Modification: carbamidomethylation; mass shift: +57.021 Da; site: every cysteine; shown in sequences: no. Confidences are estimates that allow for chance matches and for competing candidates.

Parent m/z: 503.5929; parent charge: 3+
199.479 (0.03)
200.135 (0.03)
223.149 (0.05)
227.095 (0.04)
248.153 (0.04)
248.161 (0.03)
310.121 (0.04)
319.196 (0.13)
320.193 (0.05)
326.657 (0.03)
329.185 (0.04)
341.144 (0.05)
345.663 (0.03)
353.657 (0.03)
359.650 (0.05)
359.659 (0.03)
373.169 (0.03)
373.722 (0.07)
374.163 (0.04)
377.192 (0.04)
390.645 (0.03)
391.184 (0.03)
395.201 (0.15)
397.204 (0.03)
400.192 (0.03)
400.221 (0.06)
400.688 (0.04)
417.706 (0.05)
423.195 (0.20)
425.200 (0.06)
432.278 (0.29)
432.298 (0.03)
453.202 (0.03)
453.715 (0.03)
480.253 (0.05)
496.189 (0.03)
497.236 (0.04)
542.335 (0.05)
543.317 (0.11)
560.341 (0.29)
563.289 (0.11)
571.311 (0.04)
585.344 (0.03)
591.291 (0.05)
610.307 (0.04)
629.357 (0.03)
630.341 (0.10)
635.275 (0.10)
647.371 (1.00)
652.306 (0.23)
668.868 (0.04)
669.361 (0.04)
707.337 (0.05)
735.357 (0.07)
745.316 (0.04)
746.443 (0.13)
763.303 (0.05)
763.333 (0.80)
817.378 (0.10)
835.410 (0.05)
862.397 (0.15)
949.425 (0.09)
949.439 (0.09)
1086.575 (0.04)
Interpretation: GDLHPDQVSQIATK
Est. probability: 99%
Precursor mass error: -4.1 ppm
Matched intensity: 66%
Backbone bonds with an ion: 9 of 13
From protein: RNA polymerase sigma factor RpoH (rpoH, B8H3C3)
Observed mass: 1507.757 Da
Cleavage: one end was not made by the enzyme
Stretches of unproven order: G1-D2, L3-H4, P5-D6, T13-K14
Fragment ions: 248.161 = y2, 319.196 = y3, 432.278 = y4, 560.341 = y5, 647.371 = y6, 746.443 = y7, 373.722 = y7++, 1086.575 = y10, 668.868 = y12++, 423.195 = b4, 635.275 = b6, 763.333 = b7, 862.397 = b8, 949.439 = b9, 542.335 = y5-H2O, 543.317 = y5-NH3, 629.357 = y6-H2O, 630.341 = y6-NH3, 745.316 = b7-H2O, 373.169 = b7-H2O++, 395.201 = a4, 341.144 = int. PDQ

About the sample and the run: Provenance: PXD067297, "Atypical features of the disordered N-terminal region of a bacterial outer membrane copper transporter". The sample under study is from Caulobacter vibrioides NA1000. Recorded for this sample: strain: NA1000; medium: PYE. The proteins underwent trypsin digestion. Note that the instrument was timsTOF Pro.